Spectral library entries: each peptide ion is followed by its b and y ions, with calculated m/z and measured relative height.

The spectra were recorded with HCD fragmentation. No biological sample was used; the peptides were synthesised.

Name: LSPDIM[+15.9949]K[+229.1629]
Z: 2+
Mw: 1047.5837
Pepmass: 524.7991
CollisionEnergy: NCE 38
mzs: [201.12, 298.18, 376.21, 376.28, 413.20, 424.74, 468.26, 523.31, 636.40, 751.42, 848.47]
intensities: [0.12, 0.05, 0.02, 0.59, 0.03, 1.00, 0.07, 0.49, 0.21, 0.22, 0.06]
annotation: ["b2", "b3", "y4++", "y1", "b4", "y5++", "y6++", "y2", "y3", "y4", "y5"]

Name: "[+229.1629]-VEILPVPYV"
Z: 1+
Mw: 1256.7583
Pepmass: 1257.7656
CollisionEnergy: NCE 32
mzs: [281.15, 329.24, 378.20, 458.28, 571.37, 574.32, 684.45, 687.41, 781.50, 880.57, 1140.69]
intensities: [0.02, 0.11, 0.22, 0.52, 0.76, 0.03, 1.00, 0.02, 0.22, 0.36, 0.01]
annotation: ["y2", "b1", "y3", "b2", "b3", "y5", "b4", "y6", "b5", "b6", "b8"]

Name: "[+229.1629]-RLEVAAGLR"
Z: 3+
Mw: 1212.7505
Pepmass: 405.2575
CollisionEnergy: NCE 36
mzs: [175.12, 193.64, 208.63, 244.15, 250.18, 288.20, 314.70, 345.22, 364.24, 386.27, 399.76, 416.26, 435.27, 463.78, 487.30, 499.36, 520.33, 586.37, 628.40, 715.41, 727.47, 798.50, 828.49, 869.54, 926.56]
intensities: [0.92, 0.32, 0.03, 0.02, 0.03, 0.05, 0.71, 0.36, 0.18, 0.09, 0.45, 0.71, 0.40, 0.93, 1.00, 0.02, 0.11, 0.40, 0.08, 0.14, 0.07, 0.08, 0.18, 0.04, 0.25]
annotation: ["y1", "b1++", "y4++", "y5++", "b2++", "y2", "b3++", "y3", "b4++", "b1", "b5++", "y4", "b6++", "b7++", "y5", "b2", "b8++", "y6", "b3", "y7", "b4", "b5", "y8", "b6", "b7"]

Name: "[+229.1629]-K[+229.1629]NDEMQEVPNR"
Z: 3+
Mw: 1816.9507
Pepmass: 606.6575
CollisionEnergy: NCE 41
mzs: [175.12, 193.61, 289.16, 294.22, 351.24, 386.21, 408.75, 473.27, 485.28, 538.79, 587.43, 602.82, 614.33, 667.34, 716.88, 742.38, 816.50, 873.42, 945.54, 1002.47, 1076.58, 1117.49, 1204.64, 1231.54, 1333.68]
intensities: [0.47, 0.01, 0.03, 0.06, 0.06, 0.40, 1.00, 0.47, 0.41, 0.27, 0.01, 0.57, 0.14, 0.64, 0.08, 0.13, 0.07, 0.17, 0.06, 0.27, 0.06, 0.06, 0.03, 0.10, 0.04]
annotation: ["y1", "y3++", "y2", "b1++", "b2++", "y3", "b3++", "b4++", "y4", "b5++", "b1", "b6++", "y5", "b7++", "b8++", "y6", "b3", "y7", "b4", "y8", "b5", "y9", "b6", "y10", "b7"]

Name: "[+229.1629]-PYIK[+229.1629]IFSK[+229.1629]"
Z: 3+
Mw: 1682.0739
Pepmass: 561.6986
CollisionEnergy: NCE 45
mzs: [327.22, 376.28, 463.31, 480.82, 490.29, 537.36, 540.86, 597.40, 603.37, 610.38, 610.89, 654.41, 678.94, 723.46, 960.63, 1080.72, 1193.80, 1356.87]
intensities: [0.07, 0.60, 0.88, 0.34, 0.96, 0.12, 0.17, 0.22, 0.56, 1.00, 0.07, 0.04, 0.08, 0.74, 0.05, 0.14, 0.05, 0.04]
annotation: ["b1", "y1", "y2", "b4++", "b2", "b5++", "y5++", "y6++", "b3", "y3", "b6++", "b7++", "y7++", "y4", "b4", "y5", "y6", "y7"]